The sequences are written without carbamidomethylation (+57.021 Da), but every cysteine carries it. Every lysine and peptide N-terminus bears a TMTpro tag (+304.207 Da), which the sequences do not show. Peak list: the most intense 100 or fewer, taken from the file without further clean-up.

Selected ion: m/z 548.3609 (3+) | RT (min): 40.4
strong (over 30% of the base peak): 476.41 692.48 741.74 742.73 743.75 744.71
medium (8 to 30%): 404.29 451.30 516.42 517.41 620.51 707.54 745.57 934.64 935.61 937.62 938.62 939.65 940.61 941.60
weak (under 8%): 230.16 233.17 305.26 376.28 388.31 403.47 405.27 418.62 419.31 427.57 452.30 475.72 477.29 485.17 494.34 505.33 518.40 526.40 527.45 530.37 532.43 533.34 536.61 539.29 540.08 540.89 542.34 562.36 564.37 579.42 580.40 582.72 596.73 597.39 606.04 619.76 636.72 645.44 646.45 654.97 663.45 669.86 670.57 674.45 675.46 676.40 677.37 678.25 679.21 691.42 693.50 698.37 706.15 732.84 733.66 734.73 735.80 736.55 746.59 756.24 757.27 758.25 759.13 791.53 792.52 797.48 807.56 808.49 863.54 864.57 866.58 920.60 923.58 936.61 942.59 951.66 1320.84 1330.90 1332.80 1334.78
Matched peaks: 451.30 y1 +K | 564.37 y2 +L | 807.56 y5 +EGG | 620.51 y6^2+ +K | 376.28 a1 | 937.62 a3 | 404.29 b1 or y5^2+ | 452.30 y1 isotope | 808.49 y5 isotope
Possible sequences:
1. VKEGGLK (more likely than not, 70%)
2. something else (less likely, 30%)
Neutral mass: 1642.061 Da

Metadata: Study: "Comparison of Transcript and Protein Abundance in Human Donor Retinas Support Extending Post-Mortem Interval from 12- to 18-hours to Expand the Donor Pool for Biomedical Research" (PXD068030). Taxon: Homo sapiens. Sample details: material: retina (macular punch inferior to fovea); mixed in multiplex: post-mortem interval 12 h and 18 h, 7 donors; fraction: high pH fraction 28% acetonitrile. Proteins were proteolysed with trypsin. Instrument = Orbitrap Eclipse; fragmentation = CID. Low-resolution MS/MS; allow 0.5 m/z on fragment masses.